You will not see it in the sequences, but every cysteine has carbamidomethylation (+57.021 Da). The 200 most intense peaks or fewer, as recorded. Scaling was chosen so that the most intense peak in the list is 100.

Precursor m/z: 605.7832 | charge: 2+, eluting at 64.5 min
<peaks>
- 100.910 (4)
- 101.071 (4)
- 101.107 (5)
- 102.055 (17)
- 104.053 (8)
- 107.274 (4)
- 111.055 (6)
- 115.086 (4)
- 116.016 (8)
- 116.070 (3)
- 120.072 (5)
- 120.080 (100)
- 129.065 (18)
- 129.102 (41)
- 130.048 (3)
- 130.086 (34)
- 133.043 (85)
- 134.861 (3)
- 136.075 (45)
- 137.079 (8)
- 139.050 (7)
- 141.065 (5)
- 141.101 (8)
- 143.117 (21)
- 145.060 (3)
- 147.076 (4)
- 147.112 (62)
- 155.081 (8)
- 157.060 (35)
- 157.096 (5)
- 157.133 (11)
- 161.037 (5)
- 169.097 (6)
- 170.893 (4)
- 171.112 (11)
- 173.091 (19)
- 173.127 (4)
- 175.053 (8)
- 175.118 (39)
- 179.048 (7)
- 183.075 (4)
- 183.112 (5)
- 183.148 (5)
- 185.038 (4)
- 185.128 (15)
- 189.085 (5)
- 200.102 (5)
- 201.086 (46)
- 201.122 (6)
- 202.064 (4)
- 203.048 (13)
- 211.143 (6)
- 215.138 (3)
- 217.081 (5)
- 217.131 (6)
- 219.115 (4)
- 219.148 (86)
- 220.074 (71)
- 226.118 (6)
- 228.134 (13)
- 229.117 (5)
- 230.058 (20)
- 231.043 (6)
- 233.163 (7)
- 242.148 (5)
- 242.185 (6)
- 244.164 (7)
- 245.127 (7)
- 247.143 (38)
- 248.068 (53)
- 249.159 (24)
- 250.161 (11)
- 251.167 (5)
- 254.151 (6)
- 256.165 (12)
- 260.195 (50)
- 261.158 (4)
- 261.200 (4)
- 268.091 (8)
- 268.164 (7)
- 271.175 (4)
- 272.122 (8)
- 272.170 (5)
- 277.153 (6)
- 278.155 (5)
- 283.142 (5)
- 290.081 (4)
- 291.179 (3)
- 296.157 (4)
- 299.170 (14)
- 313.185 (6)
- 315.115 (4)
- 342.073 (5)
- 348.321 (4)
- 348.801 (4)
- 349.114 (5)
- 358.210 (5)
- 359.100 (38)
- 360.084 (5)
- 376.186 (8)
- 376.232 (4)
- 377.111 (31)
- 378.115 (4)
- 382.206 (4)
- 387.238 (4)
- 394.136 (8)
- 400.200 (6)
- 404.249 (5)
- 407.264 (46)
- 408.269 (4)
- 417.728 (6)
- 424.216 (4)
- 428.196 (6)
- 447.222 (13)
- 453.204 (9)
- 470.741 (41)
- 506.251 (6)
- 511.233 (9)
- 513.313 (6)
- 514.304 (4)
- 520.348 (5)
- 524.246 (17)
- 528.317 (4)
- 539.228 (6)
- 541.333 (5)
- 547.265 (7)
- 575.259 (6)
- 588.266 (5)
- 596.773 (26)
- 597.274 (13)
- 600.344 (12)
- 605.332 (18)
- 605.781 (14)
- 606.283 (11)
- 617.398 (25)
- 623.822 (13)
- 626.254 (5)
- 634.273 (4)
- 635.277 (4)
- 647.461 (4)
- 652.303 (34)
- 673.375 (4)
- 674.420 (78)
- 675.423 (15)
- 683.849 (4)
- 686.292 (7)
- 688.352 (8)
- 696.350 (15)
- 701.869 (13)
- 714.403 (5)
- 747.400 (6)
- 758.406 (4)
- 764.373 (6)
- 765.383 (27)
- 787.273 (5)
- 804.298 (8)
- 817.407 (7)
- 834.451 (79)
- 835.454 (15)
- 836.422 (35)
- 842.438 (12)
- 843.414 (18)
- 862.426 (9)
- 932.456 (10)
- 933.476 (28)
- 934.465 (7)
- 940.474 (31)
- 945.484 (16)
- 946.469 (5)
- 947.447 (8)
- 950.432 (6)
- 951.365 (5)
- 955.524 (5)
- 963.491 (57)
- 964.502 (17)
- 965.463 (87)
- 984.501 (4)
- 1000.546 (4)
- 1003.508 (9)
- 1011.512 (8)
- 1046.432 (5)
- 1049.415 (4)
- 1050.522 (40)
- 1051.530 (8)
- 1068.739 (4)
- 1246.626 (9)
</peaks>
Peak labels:
m/z 147.11: y1
m/z 260.20: y2
m/z 407.26: y3
m/z 520.35: y4
m/z 617.40: y5
m/z 674.42: y6
m/z 834.45: y7
m/z 417.73: y7^2
m/z 963.49: y8
m/z 1050.52: y9
m/z 248.07: b2
m/z 377.11: b3
m/z 804.30: b7
m/z 951.37: b8
m/z 129.10: y1-H2O
m/z 130.09: y1-NH3
m/z 242.19: y2-H2O
m/z 945.48: y8-H2O
m/z 946.47: y8-NH3
m/z 230.06: b2-H2O
m/z 359.10: b3-H2O
m/z 1046.43: b9-H2O
m/z 133.04: a1
m/z 220.07: a2
m/z 349.11: a3
m/z 596.77: parent-H2O^2
m/z 605.78: parent^2
m/z 155.08: internal GP
m/z 183.15: internal PL-CO
m/z 189.09: internal SE-CO
m/z 211.14: internal PL
m/z 217.08: internal SE
m/z 233.16: internal LF-CO
m/z 261.16: internal LF
m/z 268.16: internal GPL
m/z 290.08: internal EC
m/z 358.21: internal PLF
m/z 428.20: internal CGPL
m/z 101.11: Imm-K
m/z 102.06: Imm-E
m/z 120.08: Imm-F
m/z 261.20: y2 13C
m/z 378.12: b3 13C
m/z 408.27: y3 13C
m/z 597.27: parent-H2O^2 13C
m/z 606.28: parent^2 13C
m/z 675.42: y6 13C
m/z 835.45: y7 13C
m/z 964.50: y8 13C
m/z 1051.53: y9 13C
Peptide candidates:
1. CSECGPLFLK, probability 99%
Modified residues: only the fixed ones
Molecular formula: C52H83N13O16S2
Calculated mass: 1209.5522 Da
Precursor error: -0.3 ppm
Matched intensity: 45%
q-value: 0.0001
Probable second peptide in the scan: FVEALQAYDR (2+), giving y1 175.12, b2 247.14, b3 376.19, b4 447.22, y3 453.20, y4 524.25, y5 652.30, y6 765.38, y7 836.42, y8 965.46

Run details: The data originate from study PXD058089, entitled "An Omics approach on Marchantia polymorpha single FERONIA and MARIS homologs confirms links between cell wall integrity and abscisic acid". The sample was prepared from Marchantia polymorpha. Recorded for this sample: run type: fraction series; material: thallus with rhizoids; pooled conditions: Tak-1, Tak-2, Mpfer-1, Mpmri-1; extract: strong cation exchange fractionation; fraction: SCX fraction 7. Digestion enzyme: trypsin. The instrument was Q Exactive Plus, and the fragmentation method was HCD.